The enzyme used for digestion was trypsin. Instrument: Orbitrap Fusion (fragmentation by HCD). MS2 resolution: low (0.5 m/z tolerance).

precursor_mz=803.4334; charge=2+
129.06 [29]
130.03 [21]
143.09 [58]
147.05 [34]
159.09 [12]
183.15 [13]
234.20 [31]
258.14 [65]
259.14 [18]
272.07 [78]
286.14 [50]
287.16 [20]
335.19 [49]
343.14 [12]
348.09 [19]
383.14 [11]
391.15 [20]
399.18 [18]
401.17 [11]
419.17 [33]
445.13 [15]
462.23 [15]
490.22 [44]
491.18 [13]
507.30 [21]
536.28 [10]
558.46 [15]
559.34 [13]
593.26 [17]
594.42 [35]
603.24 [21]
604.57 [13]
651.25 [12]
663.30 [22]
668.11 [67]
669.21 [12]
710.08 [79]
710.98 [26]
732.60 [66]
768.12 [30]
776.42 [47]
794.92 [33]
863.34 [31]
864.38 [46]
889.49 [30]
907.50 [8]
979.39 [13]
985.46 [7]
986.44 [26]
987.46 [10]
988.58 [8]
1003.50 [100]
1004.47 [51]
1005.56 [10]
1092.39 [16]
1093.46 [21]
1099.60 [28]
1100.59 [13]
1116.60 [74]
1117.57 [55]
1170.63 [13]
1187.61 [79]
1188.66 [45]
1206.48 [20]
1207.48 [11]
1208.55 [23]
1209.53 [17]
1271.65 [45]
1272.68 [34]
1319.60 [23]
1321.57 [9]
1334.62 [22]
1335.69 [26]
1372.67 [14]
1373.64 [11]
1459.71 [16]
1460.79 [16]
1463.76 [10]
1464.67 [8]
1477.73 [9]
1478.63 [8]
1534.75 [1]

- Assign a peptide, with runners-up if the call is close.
  AAEFALNILRGDTSK (confident)

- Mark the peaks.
  y1 at 147.05 | y2 at 234.20 | y3 at 335.19 | y5 at 507.30 | y6 at 663.30 | y7 at 776.42 | y8 at 889.49 | y9 at 1003.50 | y10 at 1116.60 | y11 at 1187.61 | y11^2 at 594.42 | y12 at 1334.62 | y12^2 at 668.11 | y13 at 1463.76 | y13^2 at 732.60 | y14 at 1534.75 | y14^2 at 768.12 | b2 at 143.09 | b3 at 272.07 | b4 at 419.17 | b5 at 490.22 | b6 at 603.24 | b10 at 1099.60 | b12 at 1271.65 | b13 at 1372.67 | b14 at 1459.71 | y1-H2O at 129.06 | y9-H2O at 985.46 | y11-NH3 at 1170.63 | b4-H2O at 401.17 | a4 at 391.15 | a5 at 462.23 | b5 13C at 491.18 | y9 13C at 1004.47 | b10 13C at 1100.59 | y10 13C at 1117.57 | y11 13C at 1188.66 | b12 13C at 1272.68 | b13 13C at 1373.64 | b14 13C at 1460.79 | y13 13C at 1464.67

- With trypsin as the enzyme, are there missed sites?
  Cleavage did not occur after R10; the total is 1.

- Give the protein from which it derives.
  Interferon-inducible double-stranded RNA-dependent protein kinase activator A homolog A (prkra-a, Q7ZYA5), residues 88 to 102 (not unique: other genes encoding it, 1).